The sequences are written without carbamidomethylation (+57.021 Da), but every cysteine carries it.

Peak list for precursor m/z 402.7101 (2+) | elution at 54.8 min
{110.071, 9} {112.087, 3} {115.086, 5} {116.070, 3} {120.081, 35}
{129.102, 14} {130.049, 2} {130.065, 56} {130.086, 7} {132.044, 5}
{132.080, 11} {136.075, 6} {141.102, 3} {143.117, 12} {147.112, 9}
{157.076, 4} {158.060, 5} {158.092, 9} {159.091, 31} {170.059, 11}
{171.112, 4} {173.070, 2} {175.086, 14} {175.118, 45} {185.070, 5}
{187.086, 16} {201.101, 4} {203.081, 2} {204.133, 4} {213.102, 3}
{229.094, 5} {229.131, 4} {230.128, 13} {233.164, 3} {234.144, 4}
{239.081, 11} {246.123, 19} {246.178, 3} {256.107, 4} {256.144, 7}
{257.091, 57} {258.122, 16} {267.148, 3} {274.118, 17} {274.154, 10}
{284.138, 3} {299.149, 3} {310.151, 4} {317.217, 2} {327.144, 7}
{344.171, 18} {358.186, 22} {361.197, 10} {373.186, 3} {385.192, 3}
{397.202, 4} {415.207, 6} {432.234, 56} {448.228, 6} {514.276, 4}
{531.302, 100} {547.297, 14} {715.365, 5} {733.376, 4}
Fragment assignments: 147.112 (y(1)), 204.133 (y(2)), 531.302 (y(5)), 274.118 (b(2)), 129.102 (y(1)-H2O), 130.086 (y(1)-NH3), 514.276 (y(5)-NH3), 256.107 (b(2)-H2O), 246.123 (a(2)), 229.094 (int. NGG), 385.192 (int. RNGG), 112.087 (immonium R-NH3)
Candidates, best first:
* LCRNGGK, probability 0.75

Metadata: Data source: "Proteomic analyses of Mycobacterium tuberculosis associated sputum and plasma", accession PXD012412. Organisms in this study: Mycobacterium tuberculosis and Homo sapiens. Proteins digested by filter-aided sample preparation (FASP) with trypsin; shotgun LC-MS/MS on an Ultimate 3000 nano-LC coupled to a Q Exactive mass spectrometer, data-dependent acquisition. Experimental condition: extract: FASP tryptic digest. The peptides come from proteins digested with trypsin. MS instrument: Q Exactive | fragmentation: HCD.